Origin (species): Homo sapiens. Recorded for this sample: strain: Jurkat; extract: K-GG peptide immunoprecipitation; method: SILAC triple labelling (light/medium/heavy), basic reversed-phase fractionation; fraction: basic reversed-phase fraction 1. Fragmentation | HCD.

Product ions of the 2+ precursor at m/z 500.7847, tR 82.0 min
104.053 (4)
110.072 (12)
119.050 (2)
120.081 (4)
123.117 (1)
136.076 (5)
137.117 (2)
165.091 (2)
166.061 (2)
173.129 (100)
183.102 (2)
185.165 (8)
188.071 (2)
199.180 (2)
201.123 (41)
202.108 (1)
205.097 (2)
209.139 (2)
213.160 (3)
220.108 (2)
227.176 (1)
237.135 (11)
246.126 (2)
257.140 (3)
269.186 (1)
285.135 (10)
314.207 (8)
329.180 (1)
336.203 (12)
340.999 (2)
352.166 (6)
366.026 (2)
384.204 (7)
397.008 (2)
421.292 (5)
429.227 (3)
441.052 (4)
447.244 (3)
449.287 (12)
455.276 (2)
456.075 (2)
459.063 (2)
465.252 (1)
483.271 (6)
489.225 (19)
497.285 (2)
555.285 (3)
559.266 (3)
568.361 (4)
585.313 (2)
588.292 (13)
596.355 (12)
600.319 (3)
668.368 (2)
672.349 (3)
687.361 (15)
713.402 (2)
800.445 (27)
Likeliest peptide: SLLVVHFW 99%
PTMs: none
Theoretical neutral mass: 999.5542 Da
Mass error: +0.7 ppm
Backbone bonds with an ion: 6 of 7
Peak labels: imm(H) 110.072, imm(F) 120.081, a2 173.129, internal LV-CO 185.165, internal LL-CO 199.180, b2 201.123, y1 205.097, internal VH-CO 209.139, internal LV 213.160, internal LL 227.176, internal VH 237.135, internal HF-CO 257.140, internal HF 285.135, b3 314.207, internal VVH 336.203, y2 352.166, internal VHF 384.204, internal LVVH 449.287, internal VVHF 483.271, y3 489.225, y4 588.292, y5 687.361, y6 800.445